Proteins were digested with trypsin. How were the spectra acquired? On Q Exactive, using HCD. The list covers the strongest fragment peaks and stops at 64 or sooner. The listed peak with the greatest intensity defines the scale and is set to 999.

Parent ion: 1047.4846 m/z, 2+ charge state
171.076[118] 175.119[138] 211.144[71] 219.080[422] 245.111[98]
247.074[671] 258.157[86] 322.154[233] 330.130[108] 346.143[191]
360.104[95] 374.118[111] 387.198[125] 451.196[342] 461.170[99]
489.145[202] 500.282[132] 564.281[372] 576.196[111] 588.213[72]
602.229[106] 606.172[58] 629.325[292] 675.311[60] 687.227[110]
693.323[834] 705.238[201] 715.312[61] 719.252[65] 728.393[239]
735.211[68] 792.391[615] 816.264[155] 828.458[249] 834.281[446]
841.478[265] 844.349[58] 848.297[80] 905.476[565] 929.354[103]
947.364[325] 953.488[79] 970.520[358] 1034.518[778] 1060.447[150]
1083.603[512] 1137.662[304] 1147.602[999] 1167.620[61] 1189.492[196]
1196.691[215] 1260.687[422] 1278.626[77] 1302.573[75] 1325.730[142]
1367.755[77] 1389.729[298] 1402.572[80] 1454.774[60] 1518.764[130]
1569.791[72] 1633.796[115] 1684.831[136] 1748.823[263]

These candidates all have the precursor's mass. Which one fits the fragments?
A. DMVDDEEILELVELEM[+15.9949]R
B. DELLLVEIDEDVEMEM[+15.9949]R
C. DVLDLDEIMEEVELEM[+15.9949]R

Option A: DMVDDEEILELVELEM[+15.9949]R.

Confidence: 0.99
Fragment matches: 175.119 = y1, 322.154 = y2, 451.196 = y3, 564.281 = y4, 693.323 = y5, 792.391 = y6, 905.476 = y7, 1034.518 = y8, 1147.602 = y9, 1260.687 = y10, 1389.729 = y11, 1518.764 = y12, 1633.796 = y13, 1748.823 = y14, 247.074 = b2, 346.143 = b3, 461.170 = b4, 576.196 = b5, 705.238 = b6, 834.281 = b7, 947.364 = b8, 1060.447 = b9, 1189.492 = b10, 1302.573 = b11, 258.157 = y2-64, 387.198 = y3-64, 500.282 = y4-64, 629.325 = y5-64, 675.311 = y5-18, 728.393 = y6-64, 841.478 = y7-64, 970.520 = y8-64, 1083.603 = y9-64, 1196.691 = y10-64, 1325.730 = y11-64, 1454.774 = y12-64, 1569.791 = y13-64, 1684.831 = y14-64, 687.227 = b6-18, 816.264 = b7-18, 929.354 = b8-18, 219.080 = a2, 330.130 = int(VDD), 360.104 = int(DDE), 374.118 = int(DEE), 489.145 = int(DDEE)